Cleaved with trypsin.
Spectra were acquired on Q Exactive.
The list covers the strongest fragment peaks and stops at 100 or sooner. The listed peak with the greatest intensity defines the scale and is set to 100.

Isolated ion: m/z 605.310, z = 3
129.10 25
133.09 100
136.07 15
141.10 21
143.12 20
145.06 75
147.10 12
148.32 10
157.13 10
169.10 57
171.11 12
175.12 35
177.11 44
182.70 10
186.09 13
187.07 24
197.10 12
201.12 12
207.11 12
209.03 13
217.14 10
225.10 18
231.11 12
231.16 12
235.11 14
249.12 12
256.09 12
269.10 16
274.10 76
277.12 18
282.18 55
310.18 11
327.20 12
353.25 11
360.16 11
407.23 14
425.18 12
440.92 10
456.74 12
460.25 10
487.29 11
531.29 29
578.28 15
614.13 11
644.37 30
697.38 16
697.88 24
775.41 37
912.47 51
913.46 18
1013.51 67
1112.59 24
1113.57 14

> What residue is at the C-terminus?
Arginine (R)

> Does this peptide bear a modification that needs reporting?
No, there is none to report.

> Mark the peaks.
145.06  b2
175.12  y1
256.09  b3-H2O
274.10  b3
282.18  internal-PAL
456.74  y8²⁺
460.25  y4
531.29  y5
644.37  y6
697.38  y13²⁺
697.88  y13²⁺ 13C
775.41  y7
912.47  y8
1013.51  y9
1112.59  y10

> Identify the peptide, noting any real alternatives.
SGEFPALVTHMIAVGER - 99%

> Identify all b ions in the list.
b2 and b3.

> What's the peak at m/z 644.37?
The peak at m/z 644.37 is the ion y6, which here means the last 6 residues (IAVGER), charge 1+.